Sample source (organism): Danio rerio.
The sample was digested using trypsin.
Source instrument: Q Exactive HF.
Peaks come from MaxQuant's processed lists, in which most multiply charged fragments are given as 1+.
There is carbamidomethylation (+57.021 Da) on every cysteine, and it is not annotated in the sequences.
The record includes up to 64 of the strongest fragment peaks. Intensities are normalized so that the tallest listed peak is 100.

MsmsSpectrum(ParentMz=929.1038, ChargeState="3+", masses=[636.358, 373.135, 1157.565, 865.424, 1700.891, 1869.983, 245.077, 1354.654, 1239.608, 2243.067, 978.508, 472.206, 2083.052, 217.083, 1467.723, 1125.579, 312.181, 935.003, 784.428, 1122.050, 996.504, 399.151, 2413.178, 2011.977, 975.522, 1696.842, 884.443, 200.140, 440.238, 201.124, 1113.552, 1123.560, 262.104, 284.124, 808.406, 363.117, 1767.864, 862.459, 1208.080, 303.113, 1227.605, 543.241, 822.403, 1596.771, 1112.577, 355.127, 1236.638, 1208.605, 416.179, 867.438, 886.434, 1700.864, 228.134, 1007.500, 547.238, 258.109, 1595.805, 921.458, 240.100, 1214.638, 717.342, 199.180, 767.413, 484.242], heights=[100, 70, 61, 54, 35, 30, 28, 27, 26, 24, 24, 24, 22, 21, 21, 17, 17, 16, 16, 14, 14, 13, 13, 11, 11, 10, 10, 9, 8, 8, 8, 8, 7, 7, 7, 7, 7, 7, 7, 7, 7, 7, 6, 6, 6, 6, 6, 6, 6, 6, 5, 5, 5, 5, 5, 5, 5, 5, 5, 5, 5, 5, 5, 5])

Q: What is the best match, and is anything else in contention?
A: {"DEQVACAMLATQLDNFLGGDPVQHR": "99%"}

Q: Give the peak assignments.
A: 200.140 internal QV-CO, 217.083 a2, 228.134 internal QV, 240.100 internal EQ-H2O, 245.077 b2, 258.109 internal EQ, 303.113 internal ACA, 312.181 y2, 355.127 b3-H2O, 363.117 internal CAM, 373.135 b3, 440.238 y3, 472.206 b4, 543.241 b5, 636.358 y5, 808.406 y7, 865.424 y8, 884.443 y16²⁺, 978.508 y9, 1122.050 y20²⁺, 1125.579 y10, 1157.565 y21²⁺, 1239.608 y11, 1354.654 y12, 1467.723 y13, 1595.805 y14, 1696.842 y15, 1767.864 y16, 2011.977 y18, 2083.052 y19, 2243.067 y20, 2413.178 y22

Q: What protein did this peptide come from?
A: Macrophage-capping protein (capgb, A0A8M9PW43), residues 88 to 112.